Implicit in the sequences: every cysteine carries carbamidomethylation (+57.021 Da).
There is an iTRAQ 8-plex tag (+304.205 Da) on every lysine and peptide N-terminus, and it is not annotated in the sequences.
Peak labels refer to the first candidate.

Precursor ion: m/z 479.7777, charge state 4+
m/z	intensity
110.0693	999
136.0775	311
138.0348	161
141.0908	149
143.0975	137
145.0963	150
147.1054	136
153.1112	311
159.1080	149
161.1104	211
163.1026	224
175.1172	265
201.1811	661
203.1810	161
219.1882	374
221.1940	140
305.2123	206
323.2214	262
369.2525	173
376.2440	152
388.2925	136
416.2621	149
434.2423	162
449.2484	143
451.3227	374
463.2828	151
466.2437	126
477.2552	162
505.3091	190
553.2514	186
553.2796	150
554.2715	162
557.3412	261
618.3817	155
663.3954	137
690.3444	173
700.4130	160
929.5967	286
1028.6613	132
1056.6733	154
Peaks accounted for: 175.1172 = y1, 466.2437 = y4, 553.2796 = y5, 690.3444 = y6, 1056.6733 = b4, 557.3412 = b5++, 929.5967 = a3, 110.0693 = immonium H, 136.0775 = immonium Y, 305.2123 = intact tag
Top candidate: KGYVGIHSSGFR - very strong
Modifications: only the fixed ones
Molecular formula: C73[13C]14H138N24[15N]2O22
Theoretical neutral mass: 1915.0889 Da
Precursor error: -3.8 ppm
Matched intensity: 33%
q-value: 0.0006
Neutral mass: 1915.082 Da

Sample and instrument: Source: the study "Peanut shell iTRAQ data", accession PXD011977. Sample origin: Arachis hypogaea. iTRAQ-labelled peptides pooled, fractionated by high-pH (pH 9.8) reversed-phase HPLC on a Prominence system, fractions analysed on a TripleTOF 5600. Recorded for this sample: run type: fraction series; material: shell; extract: high-pH reversed-phase peptide fraction; itraq channels: mixed treatment conditions. The peptides come from proteins digested with trypsin. Measurements were performed with TripleTOF 5600 as the instrument.